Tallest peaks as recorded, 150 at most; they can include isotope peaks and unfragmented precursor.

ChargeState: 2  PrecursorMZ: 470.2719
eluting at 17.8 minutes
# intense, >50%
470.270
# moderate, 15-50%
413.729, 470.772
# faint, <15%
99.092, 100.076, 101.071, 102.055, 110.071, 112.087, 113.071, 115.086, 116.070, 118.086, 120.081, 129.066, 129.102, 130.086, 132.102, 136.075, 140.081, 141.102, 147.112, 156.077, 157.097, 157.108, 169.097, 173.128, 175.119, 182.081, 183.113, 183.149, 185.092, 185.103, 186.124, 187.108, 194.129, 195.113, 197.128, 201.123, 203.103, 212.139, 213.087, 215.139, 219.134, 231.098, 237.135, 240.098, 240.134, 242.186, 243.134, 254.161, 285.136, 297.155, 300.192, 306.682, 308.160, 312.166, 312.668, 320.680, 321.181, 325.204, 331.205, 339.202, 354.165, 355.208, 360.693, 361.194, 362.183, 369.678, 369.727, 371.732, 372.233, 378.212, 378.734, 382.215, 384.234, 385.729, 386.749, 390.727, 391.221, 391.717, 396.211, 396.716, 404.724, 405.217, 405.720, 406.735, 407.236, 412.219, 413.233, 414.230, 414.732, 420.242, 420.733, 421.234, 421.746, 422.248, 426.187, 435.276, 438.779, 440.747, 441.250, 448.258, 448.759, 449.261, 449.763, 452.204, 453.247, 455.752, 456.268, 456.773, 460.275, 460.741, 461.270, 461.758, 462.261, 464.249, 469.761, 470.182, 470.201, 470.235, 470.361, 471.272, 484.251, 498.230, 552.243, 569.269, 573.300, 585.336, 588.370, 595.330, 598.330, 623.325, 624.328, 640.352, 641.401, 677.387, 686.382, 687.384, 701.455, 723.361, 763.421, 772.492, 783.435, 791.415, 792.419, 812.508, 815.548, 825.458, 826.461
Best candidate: PRTERPAL (confidence 99%)
Mods: none
Elemental formula: C40H70N14O12
Calculated mass: 938.5298 Da
Mass error: -0.5 ppm
Bonds covered: 6 of 7
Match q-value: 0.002
Protein's organism: Homo sapiens
Residues whose order the peaks leave open: P6-A7
Identified fragments: [(470.270, "p 2+"), (470.772, "p 2+ 13C"), (461.758, "p-NH3 2+"), (686.382, "y6"), (320.680, "b5 2+"), (623.325, "b5-NH3"), (471.272, "p 2+ 13C2"), (132.102, "y1"), (462.261, "p-NH3 2+ 13C"), (254.161, "b2"), (360.693, "b6-NH3 2+"), (312.166, "b5-NH3 2+"), (300.192, "y3"), (396.211, "b7-NH3 2+"), (461.270, "p-H2O 2+"), (404.724, "b7 2+"), (791.415, "b7-NH3"), (825.458, "y7-NH3"), (421.746, "y7 2+"), (413.233, "y7-NH3 2+"), (484.251, "b4"), (687.384, "y6 13C"), (237.135, "b2-NH3"), (102.055, "immonium E"), (361.194, "b6-NH3 2+ 13C"), (321.181, "b5 2+ 13C"), (624.328, "b5-NH3 13C"), (640.352, "b5"), (792.419, "b7-NH3 13C"), (585.336, "y5"), (826.461, "y7-NH3 13C"), (112.087, "immonium R-NH3"), (396.716, "b7-NH3 2+ 13C"), (312.668, "b5-NH3 2+ 13C"), (355.208, "b3"), (422.248, "y7 2+ 13C")]

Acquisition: The sample was sourced from Homo sapiens. Experimental condition: strain: LP-1; material: cell line MHC class I immunopeptides; extract: 20% acetonitrile C18 elution. Proteolytic digestion was not part of the sample preparation. The mass spectrometer used was Q Exactive, with HCD as the fragmentation method.